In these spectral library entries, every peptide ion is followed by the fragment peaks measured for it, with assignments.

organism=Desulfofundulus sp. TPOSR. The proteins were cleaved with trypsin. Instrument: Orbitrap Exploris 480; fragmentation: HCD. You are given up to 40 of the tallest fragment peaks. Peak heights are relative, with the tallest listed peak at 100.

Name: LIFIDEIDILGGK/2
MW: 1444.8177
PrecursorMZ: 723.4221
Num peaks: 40
110.072 17
120.082 12 immonium F
129.103 87 y(1)-18
130.087 19 y(1)-17
136.076 20
147.113 39 y(1)
175.120 23
186.125 30 y(2)-18
204.135 100 y(2)
317.220 22
328.116 21
374.240 59 b(3)
422.751 14 y(8)^2
462.252 23
472.782 12
503.285 38
561.315 39
602.353 22 b(5)
660.388 13
674.389 21
701.909 16
706.387 14
714.416 36 parent-18^2
714.914 49 parent-17^2
731.407 27 b(6)
772.451 19
816.504 14
844.496 63 b(7)
915.572 28
943.556 53
1044.604 19 a(9)
1055.569 12 y(10)-17
1072.607 61 b(9)
1073.596 43
1129.632 66
1214.705 29 a(11)
1242.707 58 b(11)
1299.730 25 b(12)
1300.738 30 b(12) M+1
1317.722 12
Certainty: strong, 90%
Also possible: LIFIDEIDIGLGK [very weak, 10%]